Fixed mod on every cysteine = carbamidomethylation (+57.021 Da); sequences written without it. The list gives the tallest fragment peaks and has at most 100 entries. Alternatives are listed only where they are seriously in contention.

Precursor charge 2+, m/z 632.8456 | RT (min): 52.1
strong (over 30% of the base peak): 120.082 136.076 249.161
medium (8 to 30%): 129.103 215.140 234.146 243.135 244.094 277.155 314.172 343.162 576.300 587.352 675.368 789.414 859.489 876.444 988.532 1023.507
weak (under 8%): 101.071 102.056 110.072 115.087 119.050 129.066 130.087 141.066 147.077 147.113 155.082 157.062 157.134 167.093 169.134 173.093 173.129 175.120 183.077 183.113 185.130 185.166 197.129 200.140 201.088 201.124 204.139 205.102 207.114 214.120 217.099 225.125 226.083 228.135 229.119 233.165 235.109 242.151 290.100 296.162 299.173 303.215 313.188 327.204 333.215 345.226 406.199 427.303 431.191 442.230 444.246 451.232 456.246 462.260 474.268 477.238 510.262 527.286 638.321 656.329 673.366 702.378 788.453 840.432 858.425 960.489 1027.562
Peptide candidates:
1. YLEAIVNEVSK - secure
Modifications: none | Theoretical neutral mass: 1263.6711 Da | Intensity explained: 59% | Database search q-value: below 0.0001 | Source protein: NYN domain-containing protein (FUT82_03675, A0A0B7GZI4)
Ions assigned: y1 at 147.113; y2 at 234.146; y3 at 333.215; y4 at 462.260; y5 at 576.300; y6 at 675.368; y7 at 788.453; y8 at 859.489; y9 at 988.532; b2 at 277.155; b3 at 406.199; b4 at 477.238; y1-H2O at 129.103; y1-NH3 at 130.087; y4-H2O at 444.246; a2 at 249.161; int AI-CO at 157.134; int EA-CO at 173.093; int EA-H2O at 183.077; int AI at 185.130; int EA at 201.088; int EV-CO at 201.124; int VN at 214.120; int NE-H2O at 226.083; int EV at 229.119; int NE at 244.094; int LEA-H2O at 296.162; int LEA at 314.172; int IVN at 327.204; int VNE at 343.162; int VNEV at 442.230; int IVNE at 456.246; immonium E at 102.056; immonium Y at 136.076
Probable co-eluting peptide: ELFSSDIEAVR [z=2] - y1 at 175.120; b2 at 243.135; y3 at 345.226; y4 at 474.268; y5 at 587.352; y6 at 702.378; y7 at 789.414; y8 at 876.444; y9 at 1023.507

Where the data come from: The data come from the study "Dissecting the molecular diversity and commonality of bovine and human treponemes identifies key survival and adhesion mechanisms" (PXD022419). The sample: material: cell pellet. Proteolysis: trypsin. Spectra were acquired on Q Exactive.